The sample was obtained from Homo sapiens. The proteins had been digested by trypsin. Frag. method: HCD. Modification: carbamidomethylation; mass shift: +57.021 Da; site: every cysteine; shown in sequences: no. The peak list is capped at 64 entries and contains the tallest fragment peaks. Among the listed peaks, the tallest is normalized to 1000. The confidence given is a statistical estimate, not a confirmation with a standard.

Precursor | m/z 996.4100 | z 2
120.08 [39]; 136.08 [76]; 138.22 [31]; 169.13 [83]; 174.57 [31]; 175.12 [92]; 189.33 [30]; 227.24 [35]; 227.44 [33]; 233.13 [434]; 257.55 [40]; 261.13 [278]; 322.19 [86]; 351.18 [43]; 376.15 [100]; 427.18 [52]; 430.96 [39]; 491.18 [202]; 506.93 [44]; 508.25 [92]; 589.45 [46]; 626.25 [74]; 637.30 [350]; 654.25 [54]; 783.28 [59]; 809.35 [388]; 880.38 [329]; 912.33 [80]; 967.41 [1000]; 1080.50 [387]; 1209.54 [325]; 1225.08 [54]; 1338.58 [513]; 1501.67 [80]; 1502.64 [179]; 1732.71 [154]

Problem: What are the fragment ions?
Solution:
120.08,Imm-F
136.08,Imm-Y
175.12,y1
233.13,a2
261.13,b2
322.19,y2
376.15,b3
427.18,b4-CH4SO
491.18,b4
508.25,y4
626.25,a5
637.30,y5
654.25,b5
783.28,b6
809.35,y7
880.38,y8
912.33,b7
967.41,y9
1080.50,y10
1209.54,y11
1338.58,y12

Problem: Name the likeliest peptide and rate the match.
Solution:
1. M(ox)LDDYEEISAGDEGEFR: 0.99

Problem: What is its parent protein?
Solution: Cullin-7 (CUL7, Q14999), residues 385 to 401; it is shared, with other genes numbering 1.

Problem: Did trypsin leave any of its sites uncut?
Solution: There are none.

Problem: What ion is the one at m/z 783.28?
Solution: m/z 783.28 is due to b6, that is, the first 6 residues (MLDDYE), charge 1+.

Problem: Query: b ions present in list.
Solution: b2, b3, b4, b5, b6 and b7.